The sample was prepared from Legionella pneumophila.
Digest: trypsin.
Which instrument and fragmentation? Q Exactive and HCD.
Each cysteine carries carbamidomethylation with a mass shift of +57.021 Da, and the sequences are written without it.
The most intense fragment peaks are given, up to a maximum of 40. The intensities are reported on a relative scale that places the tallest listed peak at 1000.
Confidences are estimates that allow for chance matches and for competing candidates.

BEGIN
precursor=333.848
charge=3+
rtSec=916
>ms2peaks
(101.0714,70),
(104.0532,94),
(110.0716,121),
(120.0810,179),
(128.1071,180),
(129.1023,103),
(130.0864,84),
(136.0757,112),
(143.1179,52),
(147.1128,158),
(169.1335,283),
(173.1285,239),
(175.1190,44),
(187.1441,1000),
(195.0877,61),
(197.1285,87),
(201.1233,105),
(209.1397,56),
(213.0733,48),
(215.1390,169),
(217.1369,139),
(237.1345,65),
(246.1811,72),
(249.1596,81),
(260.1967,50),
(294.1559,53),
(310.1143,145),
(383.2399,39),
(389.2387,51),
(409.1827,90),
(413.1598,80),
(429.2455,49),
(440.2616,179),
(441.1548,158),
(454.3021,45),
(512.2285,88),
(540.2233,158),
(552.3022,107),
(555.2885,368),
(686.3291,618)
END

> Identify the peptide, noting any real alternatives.
* VTLMDGHVK, probability 0.99

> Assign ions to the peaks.
| m/z | ion |
|---|---|
| 147.1128 | y1+ |
| 246.1811 | y2+ |
| 383.2399 | y3+ |
| 440.2616 | y4+ |
| 555.2885 | y5+ |
| 686.3291 | y6+ |
| 201.1233 | b2+ |
| 129.1023 | y1-H2O+ |
| 130.0864 | y1-NH3+ |
| 173.1285 | a2+ |
| 294.1559 | int. GHV |
| 310.1143 | int. DGH |
| 409.1827 | int. DGHV |
| 441.1548 | int. MDGH |
| 104.0532 | imm(M) |
| 110.0716 | imm(H) |

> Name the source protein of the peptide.
Calmodulin-dependent glutamylase SidJ (sidJ, Q5ZTK6), residues 92 to 100.

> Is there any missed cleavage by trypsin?
None were missed.

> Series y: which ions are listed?
y1, y2, y3, y4, y5 and y6.

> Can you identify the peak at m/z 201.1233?
m/z: 201.1233 | Ion: b2+ | Description: the first 2 residues (VT), charge 1+